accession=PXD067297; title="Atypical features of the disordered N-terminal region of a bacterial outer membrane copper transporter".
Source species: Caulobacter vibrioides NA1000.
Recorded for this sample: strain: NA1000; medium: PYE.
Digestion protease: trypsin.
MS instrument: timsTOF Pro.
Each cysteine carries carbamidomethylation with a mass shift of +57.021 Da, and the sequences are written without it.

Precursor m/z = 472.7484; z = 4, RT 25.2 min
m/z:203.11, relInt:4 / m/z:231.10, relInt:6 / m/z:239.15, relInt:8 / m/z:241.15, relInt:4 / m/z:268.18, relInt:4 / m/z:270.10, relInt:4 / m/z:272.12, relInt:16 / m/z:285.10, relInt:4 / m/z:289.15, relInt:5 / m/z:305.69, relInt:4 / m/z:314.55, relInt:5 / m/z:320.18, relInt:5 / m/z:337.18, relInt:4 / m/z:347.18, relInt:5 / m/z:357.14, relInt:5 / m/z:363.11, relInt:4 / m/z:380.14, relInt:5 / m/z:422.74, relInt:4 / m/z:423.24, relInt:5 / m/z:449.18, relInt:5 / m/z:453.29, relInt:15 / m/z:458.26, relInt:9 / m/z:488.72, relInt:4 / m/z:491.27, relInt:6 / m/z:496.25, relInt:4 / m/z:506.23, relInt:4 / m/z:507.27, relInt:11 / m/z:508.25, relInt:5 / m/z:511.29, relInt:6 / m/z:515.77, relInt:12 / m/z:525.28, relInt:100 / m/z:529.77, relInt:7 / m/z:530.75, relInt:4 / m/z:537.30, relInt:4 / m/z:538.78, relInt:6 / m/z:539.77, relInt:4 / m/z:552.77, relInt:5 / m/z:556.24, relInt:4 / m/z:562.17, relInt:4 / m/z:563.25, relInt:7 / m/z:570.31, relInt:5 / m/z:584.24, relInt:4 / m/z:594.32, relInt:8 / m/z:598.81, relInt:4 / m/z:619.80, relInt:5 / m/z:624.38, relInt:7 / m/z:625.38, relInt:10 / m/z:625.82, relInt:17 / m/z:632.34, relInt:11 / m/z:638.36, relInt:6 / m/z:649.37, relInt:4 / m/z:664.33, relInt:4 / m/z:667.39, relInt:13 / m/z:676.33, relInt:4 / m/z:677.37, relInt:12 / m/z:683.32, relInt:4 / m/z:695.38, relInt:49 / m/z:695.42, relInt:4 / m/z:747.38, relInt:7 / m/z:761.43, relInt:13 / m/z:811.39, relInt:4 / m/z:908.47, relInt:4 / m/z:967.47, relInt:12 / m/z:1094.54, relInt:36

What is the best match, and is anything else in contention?
* VRPGDLGVDAM(ox)HINLHK	99%

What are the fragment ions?
b(5) at 525.28, b(7) at 695.38, y(9) at 1094.54, y(11)(2+) at 625.82, internal GVD at 272.12, y(6) at 761.43, a(7) at 667.39, b(7)-H2O at 677.37, b(5)-H2O at 507.27, b(2)-NH3 at 239.15, y(5) at 624.38, y(4) at 511.29, b(6) at 638.36, b(5)-NH3 at 508.25, y(7) at 908.47, internal M(ox)H at 285.10

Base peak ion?
mz=525.28; ion=b(5); description=the first 5 residues (VRPGD), charge 1+